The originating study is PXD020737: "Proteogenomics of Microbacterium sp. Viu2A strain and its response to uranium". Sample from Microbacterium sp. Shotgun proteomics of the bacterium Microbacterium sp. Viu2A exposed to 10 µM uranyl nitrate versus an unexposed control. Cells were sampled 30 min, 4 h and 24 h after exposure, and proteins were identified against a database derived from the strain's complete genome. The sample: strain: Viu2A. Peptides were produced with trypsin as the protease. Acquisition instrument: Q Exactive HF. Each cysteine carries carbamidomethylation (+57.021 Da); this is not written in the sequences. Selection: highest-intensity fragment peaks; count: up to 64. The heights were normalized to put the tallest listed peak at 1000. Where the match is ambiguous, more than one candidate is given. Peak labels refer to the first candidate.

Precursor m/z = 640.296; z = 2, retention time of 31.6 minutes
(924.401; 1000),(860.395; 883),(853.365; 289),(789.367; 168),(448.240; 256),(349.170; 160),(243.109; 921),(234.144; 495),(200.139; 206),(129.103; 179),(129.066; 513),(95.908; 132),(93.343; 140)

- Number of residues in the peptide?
  12 residues in total.

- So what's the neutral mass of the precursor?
  It comes to 1278.577 Da, via (m/z − 1.00728) × 2.

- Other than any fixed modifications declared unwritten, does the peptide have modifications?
  Yes, specifically oxidation on M6.

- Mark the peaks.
  234.144,y2 +SK
349.170,y3 +D
448.240,y4 +V
853.365,y7 +M(ox)EE
924.401,y8 +A
129.066,b2 +GA
243.109,b3 +N
129.103,y1-H2O
789.367,y7-CH4SO
860.395,y8-CH4SO

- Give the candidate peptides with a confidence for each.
  * GANLAM(ox)EEVDSK: confident

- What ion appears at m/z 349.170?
  The annotation at m/z 349.170 is y3, which stands for the last 3 residues (DSK), charge 1+.